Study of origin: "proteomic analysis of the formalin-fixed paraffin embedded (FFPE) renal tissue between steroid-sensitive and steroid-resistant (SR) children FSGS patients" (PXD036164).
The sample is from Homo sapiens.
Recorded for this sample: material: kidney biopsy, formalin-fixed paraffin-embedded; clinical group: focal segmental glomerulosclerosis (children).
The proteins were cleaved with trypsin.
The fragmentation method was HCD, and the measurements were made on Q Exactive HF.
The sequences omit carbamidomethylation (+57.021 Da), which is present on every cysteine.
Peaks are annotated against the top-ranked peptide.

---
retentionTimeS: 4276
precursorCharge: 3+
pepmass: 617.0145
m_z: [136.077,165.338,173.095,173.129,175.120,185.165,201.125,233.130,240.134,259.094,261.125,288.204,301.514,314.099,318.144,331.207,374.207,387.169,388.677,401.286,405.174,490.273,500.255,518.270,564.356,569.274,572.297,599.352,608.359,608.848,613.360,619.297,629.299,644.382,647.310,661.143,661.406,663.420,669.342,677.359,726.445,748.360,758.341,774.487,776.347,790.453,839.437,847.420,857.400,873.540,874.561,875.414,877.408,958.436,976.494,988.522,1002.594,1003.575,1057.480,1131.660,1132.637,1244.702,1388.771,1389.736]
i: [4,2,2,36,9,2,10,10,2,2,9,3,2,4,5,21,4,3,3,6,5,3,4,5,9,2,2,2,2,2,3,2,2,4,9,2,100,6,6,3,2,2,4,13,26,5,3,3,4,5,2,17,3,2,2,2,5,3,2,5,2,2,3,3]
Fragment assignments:
175.12 y1 +R
288.20 y2 +I
401.29 y3 +L
564.36 y4 +Y
661.41 y5 +P
331.21 y5++
774.49 y6 +I
873.54 y7 +V
1002.59 y8 +E
1131.66 y9 +E
1244.70 y10 +L
1388.77 y12 +GS
201.13 b2 +SI
518.27 b5 +PYG
847.42 b8 +SLE
644.38 y5-NH3
500.26 b5-H2O
958.44 b9-H2O
173.13 a2
233.13 PY-CO internal
259.09 EE internal
261.13 PY internal
318.14 PYG internal
374.21 IPY internal
647.31 PYGSLE internal
136.08 Imm-Y
Top candidate: SIPYGSLEEVIPYLIR [secure, 99%]
Modifications: none | Formula: C87H137N19O25 | Monoisotopic mass: 1848.0033 Da | Bond coverage: 13 of 15 | Taxon: Homo sapiens | Order taken from the database: S1-I2, P3-Y4